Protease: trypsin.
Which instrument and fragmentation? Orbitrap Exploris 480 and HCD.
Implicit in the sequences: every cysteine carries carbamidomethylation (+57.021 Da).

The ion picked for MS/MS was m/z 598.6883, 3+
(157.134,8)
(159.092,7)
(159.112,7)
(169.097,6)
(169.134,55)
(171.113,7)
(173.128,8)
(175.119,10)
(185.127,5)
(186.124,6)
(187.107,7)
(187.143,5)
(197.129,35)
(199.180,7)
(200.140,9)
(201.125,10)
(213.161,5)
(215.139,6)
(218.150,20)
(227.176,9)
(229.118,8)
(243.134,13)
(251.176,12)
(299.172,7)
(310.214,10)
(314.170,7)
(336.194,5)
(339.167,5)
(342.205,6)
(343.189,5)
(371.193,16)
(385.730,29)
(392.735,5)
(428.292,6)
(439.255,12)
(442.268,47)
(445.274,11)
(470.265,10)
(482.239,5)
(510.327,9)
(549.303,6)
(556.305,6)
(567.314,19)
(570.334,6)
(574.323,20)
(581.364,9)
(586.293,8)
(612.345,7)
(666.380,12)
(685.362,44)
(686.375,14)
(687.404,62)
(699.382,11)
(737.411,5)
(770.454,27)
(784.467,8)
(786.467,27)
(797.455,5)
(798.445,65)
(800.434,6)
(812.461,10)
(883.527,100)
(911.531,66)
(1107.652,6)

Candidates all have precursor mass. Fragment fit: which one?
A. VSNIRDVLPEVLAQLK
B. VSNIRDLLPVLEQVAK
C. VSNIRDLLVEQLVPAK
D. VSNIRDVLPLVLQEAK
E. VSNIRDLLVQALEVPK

B = VSNIRDLLPVLEQVAK.

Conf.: 99%
Assignments:
883.527  y8
911.531  b8
798.445  b7
687.404  y6
169.134  PV-CO internal
442.268  y8^2
685.362  b6
197.129  PV internal
786.467  y7
770.454  a7
574.323  y5
218.150  y2
567.314  PVLEQ internal
371.193  LEQ internal
243.134  LE internal
666.380  b12-H2O^2
439.255  DLLP internal
445.274  y4
470.265  VLEQ internal
310.214  LPV internal
201.125  y2-NH3
200.140  y2-H2O
227.176  LL internal
229.118  DL internal
199.180  LL-CO internal
299.172  QVA internal
159.112  y3^2
171.113  VA internal
187.107  b2
1107.652  b10
556.305  y5-H2O
570.334  b5
215.139  LE-CO internal
342.205  DLL internal
169.097  b2-H2O
343.189  b6^2
213.161  VL internal